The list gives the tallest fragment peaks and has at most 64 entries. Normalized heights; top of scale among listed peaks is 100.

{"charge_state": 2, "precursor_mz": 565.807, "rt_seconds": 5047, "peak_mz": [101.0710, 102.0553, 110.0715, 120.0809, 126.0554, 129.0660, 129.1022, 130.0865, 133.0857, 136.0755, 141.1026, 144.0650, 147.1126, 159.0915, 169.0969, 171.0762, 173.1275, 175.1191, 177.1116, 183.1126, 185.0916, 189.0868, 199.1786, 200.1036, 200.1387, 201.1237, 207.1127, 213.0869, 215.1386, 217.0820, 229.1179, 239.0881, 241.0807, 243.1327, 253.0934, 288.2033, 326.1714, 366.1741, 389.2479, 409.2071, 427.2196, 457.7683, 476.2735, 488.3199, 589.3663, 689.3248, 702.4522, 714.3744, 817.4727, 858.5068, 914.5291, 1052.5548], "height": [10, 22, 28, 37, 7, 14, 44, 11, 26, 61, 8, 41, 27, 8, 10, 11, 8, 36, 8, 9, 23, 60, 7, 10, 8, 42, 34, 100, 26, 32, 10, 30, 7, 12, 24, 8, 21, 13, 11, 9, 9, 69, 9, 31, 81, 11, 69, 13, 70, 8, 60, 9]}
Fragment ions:
175.12,y1
189.09,a2
217.08,b2
288.20,y2
326.17,PDL internal
389.25,y3
427.22,TPDL internal
457.77,y8^2+
488.32,y4
589.37,y5
702.45,y6
817.47,y7
914.53,y8
Top candidate: DTPDLTVTLR
Chance of being right: 99%
Elemental formula: C48H83N13O18
Monoisotopic mass: 1129.5979 Da
Bonds covered: 8 of 9
Precursor neutral mass: 1129.599 Da

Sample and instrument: The proteins were cleaved with trypsin. The instrument in this experiment was Q Exactive HF; ions were fragmented by HCD.